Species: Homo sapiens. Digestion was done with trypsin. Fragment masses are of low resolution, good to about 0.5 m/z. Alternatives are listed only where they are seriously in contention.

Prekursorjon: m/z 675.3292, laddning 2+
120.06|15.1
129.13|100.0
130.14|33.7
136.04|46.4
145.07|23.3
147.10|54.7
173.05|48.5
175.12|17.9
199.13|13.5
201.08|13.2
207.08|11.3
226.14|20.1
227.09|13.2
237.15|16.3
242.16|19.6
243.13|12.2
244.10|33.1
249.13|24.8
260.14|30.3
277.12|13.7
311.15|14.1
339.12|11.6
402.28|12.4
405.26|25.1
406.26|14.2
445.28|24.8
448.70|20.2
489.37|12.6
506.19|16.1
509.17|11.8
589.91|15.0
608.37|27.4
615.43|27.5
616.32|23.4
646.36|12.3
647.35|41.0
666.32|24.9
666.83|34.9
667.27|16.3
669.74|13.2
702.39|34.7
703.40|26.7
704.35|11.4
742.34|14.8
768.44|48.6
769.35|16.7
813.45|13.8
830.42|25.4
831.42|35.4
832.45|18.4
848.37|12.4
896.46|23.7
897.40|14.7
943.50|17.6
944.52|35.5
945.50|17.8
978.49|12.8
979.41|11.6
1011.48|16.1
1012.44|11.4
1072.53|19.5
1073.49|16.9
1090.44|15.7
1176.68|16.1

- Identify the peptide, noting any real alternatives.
  (-17.03)-QNLDKC(+57.02)YGQIK, very strong

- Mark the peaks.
  129.13 y1-H2O+ | 147.10 y1+ | 768.44 y6+ | 136.04 immonium Y | 260.14 y2+ | 608.37 y5+ | 666.32 precursor-H2O++ | 445.28 y4+ | 896.46 y7+ | 448.70 y7++ | 226.14 b2+ | 242.16 y2-H2O+ | 1072.53 b9-H2O+ | 769.35 y6+ iso1 | 1011.48 y8+ | 1090.44 b9+ | 742.34 b6+ | 897.40 y7+ iso1 | 311.15 a3+ | 339.12 b3+ | 1012.44 y8+ iso1

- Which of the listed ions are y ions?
  y1, y2, y4, y5, y6, y7 and y8.